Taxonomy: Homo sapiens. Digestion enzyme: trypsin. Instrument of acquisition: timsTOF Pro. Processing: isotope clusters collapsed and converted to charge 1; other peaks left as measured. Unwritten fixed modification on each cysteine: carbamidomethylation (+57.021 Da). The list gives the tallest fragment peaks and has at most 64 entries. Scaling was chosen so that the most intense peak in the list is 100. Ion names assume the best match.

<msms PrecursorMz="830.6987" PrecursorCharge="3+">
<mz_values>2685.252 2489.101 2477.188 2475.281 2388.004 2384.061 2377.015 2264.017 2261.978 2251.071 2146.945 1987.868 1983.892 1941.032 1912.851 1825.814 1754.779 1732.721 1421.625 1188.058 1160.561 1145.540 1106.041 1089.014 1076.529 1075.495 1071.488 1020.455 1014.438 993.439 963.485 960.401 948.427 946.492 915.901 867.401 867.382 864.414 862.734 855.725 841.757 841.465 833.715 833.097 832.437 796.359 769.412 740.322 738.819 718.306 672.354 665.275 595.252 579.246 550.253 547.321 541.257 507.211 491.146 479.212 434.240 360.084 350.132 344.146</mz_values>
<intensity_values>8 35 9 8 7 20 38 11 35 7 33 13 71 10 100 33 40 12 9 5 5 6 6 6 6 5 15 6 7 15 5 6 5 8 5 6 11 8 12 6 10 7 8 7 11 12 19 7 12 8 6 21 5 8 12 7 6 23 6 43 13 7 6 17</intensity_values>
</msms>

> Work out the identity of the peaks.
- y4, 434.240
- y5 +L, 547.321
- y7 +CC, 867.382
- y8 +F, 1014.438
- y9 +G, 1071.488
- y13(2+), 740.322
- y15 +FQ, 1754.779
- y16 +A, 1825.814
- y17 +S, 1912.851
- y18 +A, 1983.892
- y19 +Y, 2146.945
- y20 +D, 2261.978
- y21 +D, 2377.015
- b3 +LDD, 344.146
- b4 +Y, 507.211
- b6 +AS, 665.275
- b14(2+), 738.819
- y17-NH3(2+), 948.427
- b7-H2O, 718.306
- b9-H2O, 993.439
- a4, 479.212

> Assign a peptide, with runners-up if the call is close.
LDDYASAFQGHDVGFCCLGTTR
How sure: 0.99
Not ruled out: none in contention

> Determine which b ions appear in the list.
b3, b4, b6 and b14.

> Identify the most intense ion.
The peak at m/z 1912.851 belongs to y17, i.e. the last 17 residues (SAFQGHDVGFCCLGTTR), charge 1+.

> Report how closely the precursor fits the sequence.
Error in ppm: +0.1 (calculated m/z 830.6986).